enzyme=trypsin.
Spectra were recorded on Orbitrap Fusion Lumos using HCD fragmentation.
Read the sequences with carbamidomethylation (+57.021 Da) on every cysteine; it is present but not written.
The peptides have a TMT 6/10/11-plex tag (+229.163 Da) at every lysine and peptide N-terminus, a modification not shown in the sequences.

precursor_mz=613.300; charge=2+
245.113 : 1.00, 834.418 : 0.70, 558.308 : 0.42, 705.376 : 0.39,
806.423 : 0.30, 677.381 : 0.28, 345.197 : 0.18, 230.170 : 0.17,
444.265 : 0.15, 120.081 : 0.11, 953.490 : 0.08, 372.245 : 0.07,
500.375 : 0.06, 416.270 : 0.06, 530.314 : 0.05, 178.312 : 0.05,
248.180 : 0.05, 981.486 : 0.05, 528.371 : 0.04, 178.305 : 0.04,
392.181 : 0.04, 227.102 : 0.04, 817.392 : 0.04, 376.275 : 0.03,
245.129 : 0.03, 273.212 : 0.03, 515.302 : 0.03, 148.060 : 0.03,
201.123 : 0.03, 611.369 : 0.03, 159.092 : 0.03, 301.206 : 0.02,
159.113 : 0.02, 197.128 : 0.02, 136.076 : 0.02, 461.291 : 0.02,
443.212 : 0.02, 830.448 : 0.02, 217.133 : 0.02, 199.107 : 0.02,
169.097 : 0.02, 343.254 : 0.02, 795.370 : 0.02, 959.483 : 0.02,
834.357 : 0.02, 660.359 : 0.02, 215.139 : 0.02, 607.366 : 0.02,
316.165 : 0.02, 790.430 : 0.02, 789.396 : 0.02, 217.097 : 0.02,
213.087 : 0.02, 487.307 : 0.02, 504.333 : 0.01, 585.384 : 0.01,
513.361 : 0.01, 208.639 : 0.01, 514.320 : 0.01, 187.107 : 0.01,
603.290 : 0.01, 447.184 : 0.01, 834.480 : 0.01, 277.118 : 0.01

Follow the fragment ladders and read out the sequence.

Taking the precursor at m/z 613.300 with its charge of 2+, we get a neutral mass of 1224.585 Da.

The y ladder begins at 19.018 (water plus a proton) and is read from the C-terminus:
y1 148.060: +129.042 = E
y2 245.113: +97.053 = P
y3 392.181: +147.068 = F
Delta mass, final y ion to intact peptide (MH+): 833.41 = a gap, not read here

b ladder from the N-terminus, baseline proton = 1.007:
b1 345.197: +344.190 = D with the terminal +229.16
b2 444.265: +99.068 = V
b3 558.308: +114.043 = N
b4 705.376: +147.068 = F
b5 834.418: +129.042 = E
b6 981.486: +147.068 = F
Subtracting water and the last b ion from MH+: 226.10 = perhaps E + P (order unknown)

Spectrum assigned to DVNFEFPE (calc. 1224.587 Da).

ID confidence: confident
Peak annotations:
| m/z | ion |
|---|---|
| 148.06 | y1 |
| 245.11 | y2 |
| 392.18 | y3 |
| 345.20 | b1 |
| 444.27 | b2 |
| 558.31 | b3 |
| 705.38 | b4 |
| 834.42 | b5 |
| 981.49 | b6 |
| 227.10 | y2-H2O |
| 817.39 | b5-NH3 |
| 416.27 | a2 |
| 530.31 | a3 |
| 677.38 | a4 |
| 806.42 | a5 |
| 953.49 | a6 |
| 217.13 | int(FP-CO) |
| 245.13 | int(FP) |
| 277.12 | int(FE) |
| 120.08 | F immonium |
| 230.17 | cleaved tag |